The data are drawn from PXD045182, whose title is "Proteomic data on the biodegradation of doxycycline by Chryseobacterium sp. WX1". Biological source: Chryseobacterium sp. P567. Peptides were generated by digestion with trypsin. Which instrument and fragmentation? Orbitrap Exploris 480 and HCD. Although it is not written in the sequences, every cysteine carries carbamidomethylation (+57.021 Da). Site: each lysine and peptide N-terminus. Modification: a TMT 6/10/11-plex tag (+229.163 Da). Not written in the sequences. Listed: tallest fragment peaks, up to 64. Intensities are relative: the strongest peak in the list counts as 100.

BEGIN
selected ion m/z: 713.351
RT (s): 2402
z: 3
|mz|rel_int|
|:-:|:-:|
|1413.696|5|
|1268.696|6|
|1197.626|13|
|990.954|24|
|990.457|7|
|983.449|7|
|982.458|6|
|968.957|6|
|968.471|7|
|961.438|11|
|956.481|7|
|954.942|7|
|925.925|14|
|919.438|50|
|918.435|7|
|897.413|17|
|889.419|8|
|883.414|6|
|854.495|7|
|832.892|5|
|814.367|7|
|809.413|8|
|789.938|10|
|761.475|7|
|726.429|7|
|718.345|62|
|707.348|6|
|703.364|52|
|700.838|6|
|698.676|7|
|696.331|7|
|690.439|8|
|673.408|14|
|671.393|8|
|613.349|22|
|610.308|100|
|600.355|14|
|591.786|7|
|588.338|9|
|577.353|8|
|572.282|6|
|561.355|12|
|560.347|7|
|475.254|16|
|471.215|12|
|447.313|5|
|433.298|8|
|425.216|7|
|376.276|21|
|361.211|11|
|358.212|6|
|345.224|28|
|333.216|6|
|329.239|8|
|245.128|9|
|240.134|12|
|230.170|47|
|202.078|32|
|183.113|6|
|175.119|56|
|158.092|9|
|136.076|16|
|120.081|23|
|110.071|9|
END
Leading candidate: MNIDTDLQFAYTEGIR with a sodium ion in place of a proton (+21.982 Da); the site is not settled - 0.90
Precursor neutral mass: 2137.031 Da
Annotation: {"y1": 175.119, "y3": 345.224, "y7": 809.413, "y8": 956.481, "y10": 1197.626, "y12++": 718.345, "y15++": 889.419, "b1": 361.211, "b2": 475.254, "b3": 588.338, "b4": 703.364, "y1-NH3": 158.092, "a1": 333.216, "a3": 560.347, "p-H2O+++": 707.348, "imm F": 120.081, "imm Y": 136.076, "cleaved tag": 230.170}